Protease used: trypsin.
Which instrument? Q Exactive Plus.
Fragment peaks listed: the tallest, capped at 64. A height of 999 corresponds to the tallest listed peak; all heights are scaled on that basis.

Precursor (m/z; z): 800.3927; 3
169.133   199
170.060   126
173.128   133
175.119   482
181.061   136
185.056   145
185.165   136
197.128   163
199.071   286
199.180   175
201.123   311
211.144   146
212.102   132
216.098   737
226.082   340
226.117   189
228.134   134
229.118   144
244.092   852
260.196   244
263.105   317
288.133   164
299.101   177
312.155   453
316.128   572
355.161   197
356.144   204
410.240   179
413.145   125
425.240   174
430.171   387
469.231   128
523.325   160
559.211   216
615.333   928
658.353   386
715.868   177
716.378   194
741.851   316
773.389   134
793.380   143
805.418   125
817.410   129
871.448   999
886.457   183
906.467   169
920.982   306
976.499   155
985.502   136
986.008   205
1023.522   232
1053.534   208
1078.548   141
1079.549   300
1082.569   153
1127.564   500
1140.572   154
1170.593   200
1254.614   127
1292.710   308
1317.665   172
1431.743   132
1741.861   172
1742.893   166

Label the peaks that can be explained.
260.196 is y_2 +LK | 615.333 is y_5 +PEE | 886.457 is y_7 +RD | 1023.522 is y_8 +H | 1170.593 is y_9 +F | 1317.665 is y_10 +F | 715.868 is y_11^2+ +L | 773.389 is y_12^2+ +D | 1741.861 is y_14 +PV | 871.448 is y_14^2+ | 920.982 is y_15^2+ +V | 985.502 is y_16^2+ +E | 1078.548 is y_17^2+ +W | 244.092 is b_2 +NE | 430.171 is b_3 +W | 559.211 is b_4 +E | 976.499 is y_16-H2O^2+ | 226.082 is b_2-H2O | 413.145 is b_3-NH3 | 216.098 is a_2 | 169.133 is internal VP-CO | 197.128 is internal VP | 201.123 is internal EV-CO | 229.118 is internal EV | 288.133 is internal EW-CO | 312.155 is internal PVD | 316.128 is internal EW | 356.144 is internal PEE | 425.240 is internal EVPV | 469.231 is internal PEEL | 986.008 is y_16^2+ M+1

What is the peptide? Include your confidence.
NEWEVPVDLFFHRDPEELK
Estimated probability: 0.99
Other candidates: none found

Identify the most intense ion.
For m/z 871.448, the assignment is y_14^2+: the last 14 residues (PVDLFFHRDPEELK), charge 2+.

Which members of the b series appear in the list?
b2, b3 and b4.

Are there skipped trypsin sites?
The sequence shows 1: after R13.

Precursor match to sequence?
Expected m/z 800.3937; deviation -1.3 ppm.